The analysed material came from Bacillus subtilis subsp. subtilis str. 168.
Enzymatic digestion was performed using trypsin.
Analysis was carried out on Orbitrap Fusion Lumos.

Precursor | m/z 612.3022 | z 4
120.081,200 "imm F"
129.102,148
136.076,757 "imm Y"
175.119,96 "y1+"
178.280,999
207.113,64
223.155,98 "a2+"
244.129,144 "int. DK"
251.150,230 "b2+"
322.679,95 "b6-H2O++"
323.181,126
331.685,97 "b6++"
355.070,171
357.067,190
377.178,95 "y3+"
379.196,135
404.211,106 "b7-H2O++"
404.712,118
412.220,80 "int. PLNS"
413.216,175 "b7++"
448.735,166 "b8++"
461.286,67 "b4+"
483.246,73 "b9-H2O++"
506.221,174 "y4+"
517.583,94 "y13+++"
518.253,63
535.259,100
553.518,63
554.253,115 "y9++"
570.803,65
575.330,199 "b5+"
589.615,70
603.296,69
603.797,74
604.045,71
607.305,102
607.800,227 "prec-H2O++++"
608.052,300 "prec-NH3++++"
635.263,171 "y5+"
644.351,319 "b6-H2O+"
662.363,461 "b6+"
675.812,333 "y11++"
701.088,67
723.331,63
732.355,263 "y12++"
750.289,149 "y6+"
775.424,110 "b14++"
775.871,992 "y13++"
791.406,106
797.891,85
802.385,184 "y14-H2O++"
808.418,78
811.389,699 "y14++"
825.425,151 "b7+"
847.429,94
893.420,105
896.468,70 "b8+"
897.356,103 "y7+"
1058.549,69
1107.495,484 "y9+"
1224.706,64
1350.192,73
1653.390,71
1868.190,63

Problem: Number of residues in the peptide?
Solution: Residue count: 21.

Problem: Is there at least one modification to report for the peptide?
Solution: No, nothing to report.

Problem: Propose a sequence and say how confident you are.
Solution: HIPLNSYASLDKPIFDEESDR [99%]

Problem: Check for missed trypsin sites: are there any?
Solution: No site was missed.

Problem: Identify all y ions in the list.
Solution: y1, y3, y4, y5, y6, y7, y9, y11, y12, y13 and y14.

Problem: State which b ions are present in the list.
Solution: b2, b4, b5, b6, b7, b8 and b14.

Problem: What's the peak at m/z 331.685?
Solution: The signal at m/z 331.685 is annotated b6++: the first 6 residues (HIPLNS), charge 2+.